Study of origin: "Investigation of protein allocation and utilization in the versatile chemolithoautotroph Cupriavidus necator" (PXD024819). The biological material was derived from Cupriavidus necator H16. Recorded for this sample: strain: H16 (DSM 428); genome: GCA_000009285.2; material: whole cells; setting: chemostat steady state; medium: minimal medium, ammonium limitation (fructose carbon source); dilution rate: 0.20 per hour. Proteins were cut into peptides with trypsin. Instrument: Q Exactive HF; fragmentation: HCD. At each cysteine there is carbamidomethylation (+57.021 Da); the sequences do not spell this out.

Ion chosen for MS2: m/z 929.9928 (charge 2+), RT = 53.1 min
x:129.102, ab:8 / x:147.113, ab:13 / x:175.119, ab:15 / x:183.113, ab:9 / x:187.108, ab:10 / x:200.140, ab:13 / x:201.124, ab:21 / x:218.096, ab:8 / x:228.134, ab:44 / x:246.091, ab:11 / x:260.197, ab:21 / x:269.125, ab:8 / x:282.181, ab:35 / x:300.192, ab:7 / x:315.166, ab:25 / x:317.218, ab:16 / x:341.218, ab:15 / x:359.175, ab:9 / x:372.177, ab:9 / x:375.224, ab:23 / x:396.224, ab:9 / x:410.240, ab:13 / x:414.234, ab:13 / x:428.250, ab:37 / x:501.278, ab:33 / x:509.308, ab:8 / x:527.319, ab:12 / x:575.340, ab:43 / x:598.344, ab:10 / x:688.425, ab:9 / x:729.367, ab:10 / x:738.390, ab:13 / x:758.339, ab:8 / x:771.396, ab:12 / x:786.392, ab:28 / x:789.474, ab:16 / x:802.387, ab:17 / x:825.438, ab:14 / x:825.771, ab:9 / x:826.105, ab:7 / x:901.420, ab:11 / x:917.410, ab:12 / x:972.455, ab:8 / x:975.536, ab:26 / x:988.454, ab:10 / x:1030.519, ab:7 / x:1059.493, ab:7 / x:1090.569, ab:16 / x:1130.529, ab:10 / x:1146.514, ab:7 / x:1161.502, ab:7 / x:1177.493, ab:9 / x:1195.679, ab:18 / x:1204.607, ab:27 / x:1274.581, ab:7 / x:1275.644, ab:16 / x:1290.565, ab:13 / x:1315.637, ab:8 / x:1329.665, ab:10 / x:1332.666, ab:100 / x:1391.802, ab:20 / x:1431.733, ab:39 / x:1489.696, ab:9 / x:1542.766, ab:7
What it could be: {"LSVQVGANDGETISIDLK": "99%"}
Mods: none; Formula: C79H135N21O30; Calculated mass: 1857.9684 Da; Mass error: +1.4 ppm; Cleavages seen: 14 of 17; Protein match: Flagellin (fliC, Q0JYN2); Protein positions: 144-161; Species: Cupriavidus necator
Ions assigned: 147.113 is y1, 260.197 is y2, 375.224 is y3, 575.340 is y5, 688.425 is y6, 789.474 is y7, 975.536 is y9, 1090.569 is y10, 1204.607 is y11, 1275.644 is y12, 1332.666 is y13, 1431.733 is y14, 201.124 is b2, 300.192 is b3, 428.250 is b4, 527.319 is b5, 129.102 is y1-H2O, 1315.637 is y13-NH3, 1542.766 is y15-NH3, 771.396 is y15-H2O^2, 183.113 is b2-H2O, 282.181 is b3-H2O, 410.240 is b4-H2O, 509.308 is b5-H2O, 187.108 is internal SV, 200.140 is internal VQ-CO, 228.134 is internal VQ, 315.166 is internal SVQ, 414.234 is internal SVQV